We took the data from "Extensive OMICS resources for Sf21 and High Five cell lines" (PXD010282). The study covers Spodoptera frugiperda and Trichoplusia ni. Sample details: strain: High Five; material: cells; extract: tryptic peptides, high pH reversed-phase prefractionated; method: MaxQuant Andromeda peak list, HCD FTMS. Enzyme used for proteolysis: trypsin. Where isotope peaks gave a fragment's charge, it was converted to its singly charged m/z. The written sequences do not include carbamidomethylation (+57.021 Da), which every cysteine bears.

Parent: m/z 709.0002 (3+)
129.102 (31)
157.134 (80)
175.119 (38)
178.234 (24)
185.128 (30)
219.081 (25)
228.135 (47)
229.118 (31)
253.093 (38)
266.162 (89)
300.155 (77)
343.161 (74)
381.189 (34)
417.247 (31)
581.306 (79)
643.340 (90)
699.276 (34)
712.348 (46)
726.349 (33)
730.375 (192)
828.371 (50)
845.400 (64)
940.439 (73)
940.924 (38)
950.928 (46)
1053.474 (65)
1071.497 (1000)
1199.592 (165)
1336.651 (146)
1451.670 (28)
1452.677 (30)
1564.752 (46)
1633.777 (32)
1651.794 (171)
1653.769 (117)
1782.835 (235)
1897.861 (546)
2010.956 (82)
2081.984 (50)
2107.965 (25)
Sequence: [Carbamyl]-AIDMSIDHKPEDSPELER
Estimated probability: 85%
Elemental formula: C88H141N25O34S; Bond coverage: 14 of 17; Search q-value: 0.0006; From protein: protein-serine/threonine phosphatase (LOC113505975, A0A7E5WWV2); Residues: 485-502; Measured neutral mass: 2123.979 Da
Fragment matches: {"175.119": "y1", "219.081": "int MS", "228.135": "b2", "229.118": "int ID", "253.093": "int DH", "266.162": "int HK", "343.161": "b3", "381.189": "int DHK", "417.247": "y3", "643.340": "y5", "726.349": "y12^2+", "730.375": "y6", "828.371": "y7-17", "845.400": "y7", "940.924": "y16-17^2+", "1071.497": "y9", "1199.592": "y10", "1336.651": "y11", "1451.670": "y12", "1452.677": "y12 13C", "1564.752": "y13", "1633.777": "y14-18", "1651.794": "y14", "1782.835": "y15", "1897.861": "y16", "2010.956": "y17"}